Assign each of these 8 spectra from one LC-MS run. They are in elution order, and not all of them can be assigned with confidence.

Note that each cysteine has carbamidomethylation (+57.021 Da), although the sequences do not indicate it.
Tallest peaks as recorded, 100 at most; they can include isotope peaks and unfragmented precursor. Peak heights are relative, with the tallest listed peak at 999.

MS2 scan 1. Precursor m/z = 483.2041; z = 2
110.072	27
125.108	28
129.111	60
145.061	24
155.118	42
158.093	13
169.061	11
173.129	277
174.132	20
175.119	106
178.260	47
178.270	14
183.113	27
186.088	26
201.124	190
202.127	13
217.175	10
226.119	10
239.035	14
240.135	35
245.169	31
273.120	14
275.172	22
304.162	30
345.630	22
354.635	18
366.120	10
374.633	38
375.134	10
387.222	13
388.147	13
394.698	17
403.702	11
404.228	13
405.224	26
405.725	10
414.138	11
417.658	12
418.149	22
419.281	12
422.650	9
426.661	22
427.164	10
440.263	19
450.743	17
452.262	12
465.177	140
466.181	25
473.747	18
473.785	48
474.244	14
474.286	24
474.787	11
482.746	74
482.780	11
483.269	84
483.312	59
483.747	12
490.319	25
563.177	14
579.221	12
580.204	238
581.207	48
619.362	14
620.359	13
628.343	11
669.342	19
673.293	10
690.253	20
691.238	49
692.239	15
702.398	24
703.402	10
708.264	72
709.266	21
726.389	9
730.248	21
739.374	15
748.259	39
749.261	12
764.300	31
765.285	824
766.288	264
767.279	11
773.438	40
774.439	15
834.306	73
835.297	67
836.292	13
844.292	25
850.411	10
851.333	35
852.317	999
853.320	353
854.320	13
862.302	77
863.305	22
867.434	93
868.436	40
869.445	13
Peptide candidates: no confident match

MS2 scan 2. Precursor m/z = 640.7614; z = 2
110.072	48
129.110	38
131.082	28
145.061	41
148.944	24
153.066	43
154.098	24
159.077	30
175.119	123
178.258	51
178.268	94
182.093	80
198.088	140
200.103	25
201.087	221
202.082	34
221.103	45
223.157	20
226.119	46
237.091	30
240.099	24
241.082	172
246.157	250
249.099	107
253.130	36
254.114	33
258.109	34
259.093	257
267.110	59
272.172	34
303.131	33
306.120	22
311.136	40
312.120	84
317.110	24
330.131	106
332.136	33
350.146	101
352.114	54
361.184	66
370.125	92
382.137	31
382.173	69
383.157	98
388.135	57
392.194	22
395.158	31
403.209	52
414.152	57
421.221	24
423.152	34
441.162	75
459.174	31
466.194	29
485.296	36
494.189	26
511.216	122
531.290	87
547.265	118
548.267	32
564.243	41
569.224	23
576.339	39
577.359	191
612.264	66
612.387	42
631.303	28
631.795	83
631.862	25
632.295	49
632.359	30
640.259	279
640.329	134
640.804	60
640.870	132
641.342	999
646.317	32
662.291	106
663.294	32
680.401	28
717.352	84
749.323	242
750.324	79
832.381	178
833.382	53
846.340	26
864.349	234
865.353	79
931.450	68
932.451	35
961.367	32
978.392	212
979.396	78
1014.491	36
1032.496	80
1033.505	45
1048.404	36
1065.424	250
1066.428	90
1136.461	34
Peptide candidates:
  GSASNDSDWDAR [99%]
Specificity: one end was not made by the enzyme
Matched peaks: 145.061 is b2, 175.119 is y1, 198.088 is b3-H2O, 246.157 is y2, 303.131 is b4, 317.110 is internal-SND, 361.184 is y3, 547.265 is y4, 548.267 is y4 13C, 662.291 is y5, 663.294 is y5 13C, 749.323 is y6, 750.324 is y6 13C, 846.340 is y7-H2O, 864.349 is y7, 865.353 is y7 13C, 961.367 is y8-NH3, 978.392 is y8, 979.396 is y8 13C, 1048.404 is y9-NH3, 1065.424 is y9, 1066.428 is y9 13C, 1136.461 is y10

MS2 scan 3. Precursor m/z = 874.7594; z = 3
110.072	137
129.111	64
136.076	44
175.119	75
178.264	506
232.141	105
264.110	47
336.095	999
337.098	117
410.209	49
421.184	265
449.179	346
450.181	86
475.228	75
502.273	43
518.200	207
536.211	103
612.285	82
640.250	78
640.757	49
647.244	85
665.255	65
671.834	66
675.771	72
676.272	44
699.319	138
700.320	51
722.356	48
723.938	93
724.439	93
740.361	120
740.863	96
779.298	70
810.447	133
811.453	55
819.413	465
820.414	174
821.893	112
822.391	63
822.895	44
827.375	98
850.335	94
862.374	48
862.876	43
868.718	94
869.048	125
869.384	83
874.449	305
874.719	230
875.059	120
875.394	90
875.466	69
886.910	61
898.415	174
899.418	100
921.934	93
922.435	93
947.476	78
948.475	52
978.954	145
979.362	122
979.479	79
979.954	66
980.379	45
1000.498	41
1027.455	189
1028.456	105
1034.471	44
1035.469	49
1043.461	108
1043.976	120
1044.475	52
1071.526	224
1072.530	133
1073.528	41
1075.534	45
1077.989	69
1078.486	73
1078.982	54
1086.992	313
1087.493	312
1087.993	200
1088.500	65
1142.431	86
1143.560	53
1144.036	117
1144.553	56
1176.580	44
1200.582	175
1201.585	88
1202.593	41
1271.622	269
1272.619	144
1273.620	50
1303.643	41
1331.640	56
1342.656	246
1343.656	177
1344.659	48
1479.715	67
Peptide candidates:
  SMTPRPQTTAPYNTQQPGYAQQR as its M+1 isotope [99%]
Matched peaks: 136.076 is imm. Y, 175.119 is y1, 410.209 is y7 2+, 502.273 is y4, 722.356 is y6, 819.413 is y7, 820.414 is y7 13C, 947.476 is y8, 948.475 is y8 13C, 978.954 is b18 2+, 1000.498 is b9, 1071.526 is b10, 1072.530 is b10 13C, 1073.528 is b10 13C2, 1075.534 is y9, 1086.992 is b20-H2O 2+, 1087.493 is b20-H2O 2+ 13C, 1087.993 is b20-H2O 2+ 13C2, 1088.500 is b20-H2O 2+ 13C3, 1176.580 is y10, 1303.643 is a12, 1331.640 is b12

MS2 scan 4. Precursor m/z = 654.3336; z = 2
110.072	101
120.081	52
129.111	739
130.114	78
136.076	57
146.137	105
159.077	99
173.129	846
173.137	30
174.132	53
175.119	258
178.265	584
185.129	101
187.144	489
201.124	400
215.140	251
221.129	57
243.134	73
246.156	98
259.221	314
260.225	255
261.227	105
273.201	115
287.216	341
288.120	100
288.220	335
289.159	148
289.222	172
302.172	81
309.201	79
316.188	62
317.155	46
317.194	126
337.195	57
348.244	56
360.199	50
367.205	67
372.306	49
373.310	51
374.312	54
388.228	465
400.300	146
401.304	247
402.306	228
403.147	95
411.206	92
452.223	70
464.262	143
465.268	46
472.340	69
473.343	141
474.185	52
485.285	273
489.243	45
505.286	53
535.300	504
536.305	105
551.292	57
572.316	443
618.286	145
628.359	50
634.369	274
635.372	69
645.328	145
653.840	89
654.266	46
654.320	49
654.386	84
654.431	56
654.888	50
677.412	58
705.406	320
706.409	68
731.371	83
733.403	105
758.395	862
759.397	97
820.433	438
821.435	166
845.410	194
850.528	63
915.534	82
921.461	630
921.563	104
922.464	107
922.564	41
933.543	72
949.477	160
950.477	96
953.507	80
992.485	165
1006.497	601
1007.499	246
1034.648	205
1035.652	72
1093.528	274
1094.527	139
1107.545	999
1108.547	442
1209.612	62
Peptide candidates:
  SITGEDAVAFAAR [99%]
Specificity: one end was not made by the enzyme
Matched peaks: 120.081 is imm. F, 173.129 is a2, 174.132 is a2 13C, 175.119 is y1, 201.124 is b2, 246.156 is y2, 288.120 is internal-TGE, 302.172 is b3, 317.194 is y3, 403.147 is internal-TGED, 464.262 is y4, 465.268 is y4 13C, 535.300 is y5, 536.305 is y5 13C, 634.369 is y6, 635.372 is y6 13C, 645.328 is parent-H2O 2+, 705.406 is y7, 706.409 is y7 13C, 820.433 is y8, 821.435 is y8 13C, 949.477 is y9, 950.477 is y9 13C, 1006.497 is y10, 1007.499 is y10 13C, 1107.545 is y11, 1108.547 is y11 13C

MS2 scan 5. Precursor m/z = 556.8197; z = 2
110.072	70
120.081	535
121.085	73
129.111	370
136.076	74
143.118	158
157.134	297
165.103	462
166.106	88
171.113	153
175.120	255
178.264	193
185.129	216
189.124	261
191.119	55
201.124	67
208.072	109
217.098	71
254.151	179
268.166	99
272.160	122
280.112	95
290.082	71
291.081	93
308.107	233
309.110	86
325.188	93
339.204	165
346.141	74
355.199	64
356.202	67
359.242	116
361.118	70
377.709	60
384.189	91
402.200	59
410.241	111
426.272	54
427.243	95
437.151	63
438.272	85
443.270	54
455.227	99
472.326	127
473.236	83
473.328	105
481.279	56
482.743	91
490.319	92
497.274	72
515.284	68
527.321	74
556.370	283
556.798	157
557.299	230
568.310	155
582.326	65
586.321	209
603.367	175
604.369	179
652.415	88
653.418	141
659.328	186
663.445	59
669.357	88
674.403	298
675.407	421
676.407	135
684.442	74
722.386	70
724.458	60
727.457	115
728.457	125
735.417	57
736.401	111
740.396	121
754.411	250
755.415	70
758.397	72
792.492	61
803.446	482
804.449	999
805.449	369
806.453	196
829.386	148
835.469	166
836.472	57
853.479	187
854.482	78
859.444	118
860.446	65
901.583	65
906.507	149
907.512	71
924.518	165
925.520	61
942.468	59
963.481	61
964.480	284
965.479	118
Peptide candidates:
  ALSATAAPAVAVA [85%]
  TLSAAAAPAVAVA [15%]
Matched peaks (best match): 157.134 is a2, 171.113 is y2-H2O, 185.129 is b2, 189.124 is y2, 254.151 is b3-H2O, 268.166 is internal-PAV, 272.160 is b3, 325.188 is b4-H2O, 339.204 is internal-APAV, 438.272 is internal-PAVAV, 497.274 is b6-H2O, 515.284 is b6, 527.321 is y6, 568.310 is b7-H2O, 586.321 is b7, 736.401 is b9-H2O, 754.411 is b9, 755.415 is b9 13C, 835.469 is b10-H2O, 836.472 is b10-H2O 13C, 853.479 is b10, 854.482 is b10 13C, 906.507 is b11-H2O, 907.512 is b11-H2O 13C, 924.518 is b11, 925.520 is b11 13C

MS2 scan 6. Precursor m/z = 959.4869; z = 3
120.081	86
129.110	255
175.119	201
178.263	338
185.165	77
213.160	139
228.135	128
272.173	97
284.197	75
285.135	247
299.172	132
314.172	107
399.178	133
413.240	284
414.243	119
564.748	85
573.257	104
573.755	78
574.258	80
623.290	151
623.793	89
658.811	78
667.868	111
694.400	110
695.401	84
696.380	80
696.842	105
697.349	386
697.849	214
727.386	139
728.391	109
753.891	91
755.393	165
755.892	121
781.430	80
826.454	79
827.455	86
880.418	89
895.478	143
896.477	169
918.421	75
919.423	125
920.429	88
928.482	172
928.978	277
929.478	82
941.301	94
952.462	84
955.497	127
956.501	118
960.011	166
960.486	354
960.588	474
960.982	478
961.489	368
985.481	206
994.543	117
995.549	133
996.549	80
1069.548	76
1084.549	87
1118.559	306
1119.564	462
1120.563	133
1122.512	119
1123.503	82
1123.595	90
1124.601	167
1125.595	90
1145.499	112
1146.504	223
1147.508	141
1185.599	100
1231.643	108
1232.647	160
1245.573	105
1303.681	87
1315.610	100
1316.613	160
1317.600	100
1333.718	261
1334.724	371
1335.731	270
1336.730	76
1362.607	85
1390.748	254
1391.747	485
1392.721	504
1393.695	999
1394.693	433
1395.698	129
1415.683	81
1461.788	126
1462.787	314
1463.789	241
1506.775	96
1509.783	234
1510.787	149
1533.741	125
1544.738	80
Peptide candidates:
  FHNPDNTTFAVAVAGPIEVNSPHATLR as its M+1 isotope [60%]
  FHNPDN(deam)TTFAVAVAGPIEVNSPHATLR [15%]
  none of these [25%]
Matched peaks (best match): 120.081 is imm. F, 175.119 is y1, 285.135 is b2, 399.178 is b3, 564.748 is b10-NH3 2+, 573.257 is b10 2+, 573.755 is b10 2+ 13C, 574.258 is b10 2+ 13C2, 694.400 is y6, 695.401 is y6 13C, 781.430 is y7, 895.478 is y8, 896.477 is y8 13C, 994.543 is y9, 995.549 is y9 13C, 996.549 is y9 13C2, 1123.595 is y10, 1124.601 is y22-NH3 2+, 1145.499 is b10, 1146.504 is b10 13C, 1147.508 is b10 13C2, 1315.610 is b12, 1316.613 is b12 13C, 1333.718 is y12, 1334.724 is y12 13C, 1335.731 is y12 13C2, 1336.730 is y12 13C3, 1390.748 is y13, 1391.747 is y13 13C, 1461.788 is y14, 1462.787 is y14 13C, 1463.789 is y14 13C2

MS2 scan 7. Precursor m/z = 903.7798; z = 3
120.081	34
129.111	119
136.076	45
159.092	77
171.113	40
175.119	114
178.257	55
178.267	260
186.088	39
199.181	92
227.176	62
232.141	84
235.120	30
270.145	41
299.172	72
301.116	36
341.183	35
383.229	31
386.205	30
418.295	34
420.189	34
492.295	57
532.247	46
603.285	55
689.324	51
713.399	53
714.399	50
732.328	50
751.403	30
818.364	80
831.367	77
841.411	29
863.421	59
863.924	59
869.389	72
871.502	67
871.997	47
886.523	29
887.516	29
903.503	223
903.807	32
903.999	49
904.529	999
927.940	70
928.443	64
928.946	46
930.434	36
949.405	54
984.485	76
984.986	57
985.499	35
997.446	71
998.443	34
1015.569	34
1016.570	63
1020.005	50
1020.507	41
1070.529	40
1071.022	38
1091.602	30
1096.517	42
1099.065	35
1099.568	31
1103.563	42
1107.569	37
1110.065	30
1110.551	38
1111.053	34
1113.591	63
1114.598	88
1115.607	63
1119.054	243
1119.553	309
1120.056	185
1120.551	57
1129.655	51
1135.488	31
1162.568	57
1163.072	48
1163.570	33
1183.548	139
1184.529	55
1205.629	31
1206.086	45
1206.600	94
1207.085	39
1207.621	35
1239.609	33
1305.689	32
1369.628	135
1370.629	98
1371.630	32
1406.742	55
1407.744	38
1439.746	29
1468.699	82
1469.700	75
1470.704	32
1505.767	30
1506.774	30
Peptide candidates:
  IGQSSPTAIEGTVVWSVQHEAGQN(deam)GR [90%]
  IGQSSPTAIEGTVVWSVQHEAGQ(deam)NGR [5%]
Matched peaks (best match): 159.092 is imm. W, 171.113 is b2, 175.119 is y1, 232.141 is y2, 270.145 is internal-PTA, 299.172 is b3, 301.116 is internal-GQN(deam), 383.229 is internal-PTAI, 386.205 is b4, 532.247 is y5, 603.285 is y6, 732.328 is y7, 863.421 is y16 2+, 863.924 is y16 2+ 13C, 869.389 is y8, 927.940 is y17 2+, 928.443 is y17 2+ 13C, 928.946 is y17 2+ 13C2, 997.446 is y9, 998.443 is y9 13C, 1020.005 is y19 2+, 1020.507 is y19 2+ 13C, 1070.529 is y20 2+, 1071.022 is y20 2+ 13C, 1096.517 is y10, 1110.551 is y21-NH3 2+, 1111.053 is y21-NH3 2+ 13C, 1119.054 is y21 2+, 1119.553 is y21 2+ 13C, 1120.056 is y21 2+ 13C2, 1120.551 is y21 2+ 13C3, 1162.568 is y22 2+, 1163.072 is y22 2+ 13C, 1163.570 is y22 2+ 13C2, 1183.548 is y11, 1206.086 is y23 2+, 1369.628 is y12, 1370.629 is y12 13C, 1371.630 is y12 13C2, 1468.699 is y13, 1469.700 is y13 13C, 1470.704 is y13 13C2

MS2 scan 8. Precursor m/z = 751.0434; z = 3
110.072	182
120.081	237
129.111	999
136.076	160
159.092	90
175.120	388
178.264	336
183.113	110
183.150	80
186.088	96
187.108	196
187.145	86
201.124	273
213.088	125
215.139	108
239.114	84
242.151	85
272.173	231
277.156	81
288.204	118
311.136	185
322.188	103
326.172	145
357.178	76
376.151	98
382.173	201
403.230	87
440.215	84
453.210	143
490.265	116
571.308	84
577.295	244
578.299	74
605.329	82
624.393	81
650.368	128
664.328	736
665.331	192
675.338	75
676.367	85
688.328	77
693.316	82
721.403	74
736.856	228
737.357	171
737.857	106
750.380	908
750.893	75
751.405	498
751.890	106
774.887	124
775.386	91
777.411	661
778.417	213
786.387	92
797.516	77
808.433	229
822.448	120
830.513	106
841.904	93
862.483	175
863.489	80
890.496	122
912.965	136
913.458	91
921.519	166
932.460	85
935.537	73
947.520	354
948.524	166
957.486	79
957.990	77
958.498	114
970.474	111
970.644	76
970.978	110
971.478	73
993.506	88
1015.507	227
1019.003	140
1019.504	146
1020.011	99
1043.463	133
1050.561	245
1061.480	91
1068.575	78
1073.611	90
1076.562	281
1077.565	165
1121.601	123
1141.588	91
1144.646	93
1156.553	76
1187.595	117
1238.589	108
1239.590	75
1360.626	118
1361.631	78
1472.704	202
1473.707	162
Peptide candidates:
  INETLSGGSDSIEGILSSSIDR as its M+1 isotope [99%]
Matched peaks: 175.120 is y1, 357.178 is b3, 403.230 is y3, 440.215 is b4-H2O, 490.265 is y4, 571.308 is b5, 577.295 is y5, 578.299 is y5 13C, 664.328 is y6, 665.331 is y6 13C, 777.411 is y7, 778.417 is y7 13C, 890.496 is y8, 947.520 is y9, 948.524 is y9 13C, 1043.463 is b11-H2O, 1061.480 is b11, 1076.562 is y10, 1077.565 is y10 13C, 1156.553 is b12-H2O, 1360.626 is b14, 1361.631 is b14 13C

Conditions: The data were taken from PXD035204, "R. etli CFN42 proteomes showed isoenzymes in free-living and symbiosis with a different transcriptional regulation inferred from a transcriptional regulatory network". Origin (species): Rhizobium etli CFN 42. Conditions of this sample: strain: CFN42; material: free-living cells; setting: free-living culture; time: 6 h growth; medium: minimal medium with ammonium chloride and succinate. Proteolysis was carried out with trypsin. Mass spectrometer LTQ, fragmentation HCD.